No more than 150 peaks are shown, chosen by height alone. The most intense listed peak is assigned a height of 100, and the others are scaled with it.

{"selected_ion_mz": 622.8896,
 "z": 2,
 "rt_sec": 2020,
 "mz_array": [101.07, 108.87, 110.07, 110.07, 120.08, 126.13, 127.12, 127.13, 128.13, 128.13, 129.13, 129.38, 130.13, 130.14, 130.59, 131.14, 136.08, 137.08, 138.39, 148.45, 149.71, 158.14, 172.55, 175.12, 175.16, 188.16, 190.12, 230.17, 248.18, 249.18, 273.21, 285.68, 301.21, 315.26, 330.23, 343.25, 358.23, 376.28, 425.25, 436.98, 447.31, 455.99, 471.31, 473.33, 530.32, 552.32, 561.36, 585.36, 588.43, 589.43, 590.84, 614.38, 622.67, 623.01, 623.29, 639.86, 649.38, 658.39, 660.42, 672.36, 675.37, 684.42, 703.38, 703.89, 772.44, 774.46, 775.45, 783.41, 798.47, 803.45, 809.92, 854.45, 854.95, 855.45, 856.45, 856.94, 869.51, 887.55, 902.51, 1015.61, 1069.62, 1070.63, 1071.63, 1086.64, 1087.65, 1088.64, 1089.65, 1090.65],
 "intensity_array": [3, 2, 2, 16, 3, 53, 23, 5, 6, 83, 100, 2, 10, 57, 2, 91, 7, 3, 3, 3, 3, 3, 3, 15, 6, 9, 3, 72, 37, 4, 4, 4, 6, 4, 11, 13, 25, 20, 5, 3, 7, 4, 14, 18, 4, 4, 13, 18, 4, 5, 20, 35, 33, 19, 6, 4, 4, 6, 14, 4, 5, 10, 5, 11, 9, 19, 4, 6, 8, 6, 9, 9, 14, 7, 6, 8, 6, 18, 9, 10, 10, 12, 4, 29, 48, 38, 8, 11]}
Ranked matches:
  (tmt)-QLNVNAK(tmt) - 80%
  anything else - 20%
Observed mass: 1243.765 Da
What each peak is:
101.07 → imm Q
126.13 → tag reporter
127.12 → tag reporter
127.13 → tag reporter
128.13 → tag reporter
128.13 → tag reporter
129.13 → tag reporter
130.13 → tag reporter
130.14 → tag reporter
131.14 → tag reporter
230.17 → intact tag
330.23 → a(1)
358.23 → b(1)
376.28 → y(1)
447.31 → y(2)
471.31 → b(2)
561.36 → y(3)
585.36 → b(3)
614.38 → precursor-NH3++
660.42 → y(4)
684.42 → b(4)
774.46 → y(5)
798.47 → b(5)
869.51 → b(6)
887.55 → y(6)

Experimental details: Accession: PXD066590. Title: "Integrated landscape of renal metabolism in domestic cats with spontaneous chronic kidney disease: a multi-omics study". Origin (species): Felis catus. Experimental condition: material: kidney cortex. Digestion was done with trypsin. Instrument of acquisition: Orbitrap Fusion Lumos.